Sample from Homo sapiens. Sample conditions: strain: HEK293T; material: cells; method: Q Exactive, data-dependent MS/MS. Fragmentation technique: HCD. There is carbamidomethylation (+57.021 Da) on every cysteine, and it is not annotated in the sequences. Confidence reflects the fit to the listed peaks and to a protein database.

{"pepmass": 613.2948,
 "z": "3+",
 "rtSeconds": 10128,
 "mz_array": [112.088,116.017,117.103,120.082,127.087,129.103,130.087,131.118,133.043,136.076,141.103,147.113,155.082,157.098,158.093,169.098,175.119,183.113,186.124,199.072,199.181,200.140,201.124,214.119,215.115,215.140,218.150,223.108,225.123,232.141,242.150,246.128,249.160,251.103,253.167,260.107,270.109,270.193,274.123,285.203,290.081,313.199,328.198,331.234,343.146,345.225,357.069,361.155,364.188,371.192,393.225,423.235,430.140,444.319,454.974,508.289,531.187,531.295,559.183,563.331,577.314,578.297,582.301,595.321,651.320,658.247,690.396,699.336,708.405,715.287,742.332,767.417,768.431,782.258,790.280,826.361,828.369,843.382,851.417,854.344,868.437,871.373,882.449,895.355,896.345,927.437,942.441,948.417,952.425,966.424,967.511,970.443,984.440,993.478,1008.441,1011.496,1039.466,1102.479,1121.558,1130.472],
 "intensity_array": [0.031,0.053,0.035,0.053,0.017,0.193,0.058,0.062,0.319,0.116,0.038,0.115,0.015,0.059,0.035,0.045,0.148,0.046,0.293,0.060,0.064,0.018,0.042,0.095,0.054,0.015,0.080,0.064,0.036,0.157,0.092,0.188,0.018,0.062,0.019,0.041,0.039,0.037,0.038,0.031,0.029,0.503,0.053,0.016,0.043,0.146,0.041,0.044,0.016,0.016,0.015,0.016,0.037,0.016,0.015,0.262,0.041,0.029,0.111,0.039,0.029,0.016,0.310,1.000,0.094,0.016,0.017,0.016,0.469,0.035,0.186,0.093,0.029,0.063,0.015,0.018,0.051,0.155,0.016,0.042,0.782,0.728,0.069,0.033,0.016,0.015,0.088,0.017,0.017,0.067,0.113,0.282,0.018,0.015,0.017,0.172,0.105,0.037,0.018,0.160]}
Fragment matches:
ion	m/z
y5	595.321
y7	868.437
b7	871.373
b2	313.199
y6	708.405
Imm-C(cam)	133.043
b5	582.301
b8	970.443
y4	508.289
a1	129.103
internal-CI-CO	246.128
b6	742.332
b9	1130.472
y2	232.141
a7	843.382
y1	175.119
y3	345.225
Imm-Y	136.076
y8	967.511
internal-PGDCE	559.183
internal-SY-CO	223.108
internal-SY	251.103
b1	157.098
y2-NH3	215.115
y3-NH3	328.198
internal-IS-H2O	183.113
internal-CIS	361.155
internal-CIS-H2O	343.146
internal-IS	201.124
b7-NH3	854.344
internal-VC	260.107
internal-PGD	270.109
internal-CI	274.123
a9	1102.479
internal-PGDC	430.140
y1-NH3	158.093
Imm-R-NH3	112.088
a2	285.203
internal-CE	290.081
y5-H2O	577.314
y6-H2O	690.396
b8-H2O	952.425
internal-PG-CO	127.087
internal-ISY	364.188
internal-PGDCEV	658.247
y7-NH3	851.417
y5-NH3	578.297
b3-NH3	393.225
internal-PG	155.082
Possible peptides: {"(+43.01)-LRPGDCEVCISYLGR": 0.99}
Modified residues: carbamylation on the N-terminus
Molecular formula: C76H124N24O25S2
Calculated monoisotopic mass: 1836.8611 Da
Intensity explained: 74%
Species: Homo sapiens